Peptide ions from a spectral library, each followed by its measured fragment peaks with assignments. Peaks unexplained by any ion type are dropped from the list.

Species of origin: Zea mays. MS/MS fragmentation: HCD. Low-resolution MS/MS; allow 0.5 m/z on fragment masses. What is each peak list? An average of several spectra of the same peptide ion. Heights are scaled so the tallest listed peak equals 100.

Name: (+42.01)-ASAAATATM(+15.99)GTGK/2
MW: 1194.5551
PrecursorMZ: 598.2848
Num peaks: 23
129.10 11 y1-H2O
183.02 32 b2-H2O
201.04 26 b2
204.08 12 y2
244.10 11 a3
253.97 68 b3-H2O
272.08 100 b3
343.09 66 b4
362.13 15 y4
414.15 13 b5
497.20 12 b6-H2O
568.17 13 b7-H2O
610.24 17 y6
681.22 20 y7
682.35 9 y7 iso1
782.30 33 y8
835.37 12 y9-H2O
853.35 29 y9
854.33 20 y9 iso1
924.41 18 y10
925.43 10 y10 iso1
1082.47 22 y12
1083.52 10 y12 iso1
Confidence: high, 99%

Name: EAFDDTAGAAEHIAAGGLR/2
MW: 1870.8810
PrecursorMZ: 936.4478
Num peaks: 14
402.33 45 y4
473.37 44 y5
657.52 43 y7
794.57 93 y8
836.74 56 y17(2+)
860.49 13 b9-H2O
923.60 72 y9
927.78 96 parent-H2O(2+)
994.63 100 y10
995.64 58 y10 iso1
1065.64 51 y11
1193.70 88 y13
1194.78 46 y13 iso1
1409.77 22 y15
Confidence: high, 99%

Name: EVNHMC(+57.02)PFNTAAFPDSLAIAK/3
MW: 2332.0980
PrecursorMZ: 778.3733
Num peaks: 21
147.19 15 y1
218.26 15 y2
402.33 15 y4
407.89 30 y8(2+)
584.46 13 y6-H2O
602.52 25 y6
606.94 58 b10-H2O(2+)
611.36 16 b5
717.47 17 y7
753.36 30 b6-H2O
754.41 15 b6-H2O iso1
771.44 71 b6
772.40 20 b6 iso1
814.58 100 y8
815.56 37 y8 iso1
961.61 50 y9
962.71 13 y9 iso1
1015.45 21 b8
1032.66 41 y10
1033.63 17 y10 iso1
1103.67 15 y11
Confidence: high, 99%

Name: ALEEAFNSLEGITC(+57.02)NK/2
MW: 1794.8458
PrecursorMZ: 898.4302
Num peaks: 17
314.22 23 b3
404.27 11 y3-NH3
421.27 34 y3
522.34 100 y4
675.43 7 y6-NH3
821.47 44 y7
822.45 12 y7 iso1
934.57 27 y8
1021.56 47 y9
1118.60 15 y10-NH3
1135.62 52 y10
1136.61 23 y10 iso1
1265.65 8 y11-NH3
1282.69 50 y11
1283.67 26 y11 iso1
1353.76 25 y12
1482.81 12 y13
Confidence: high, 99%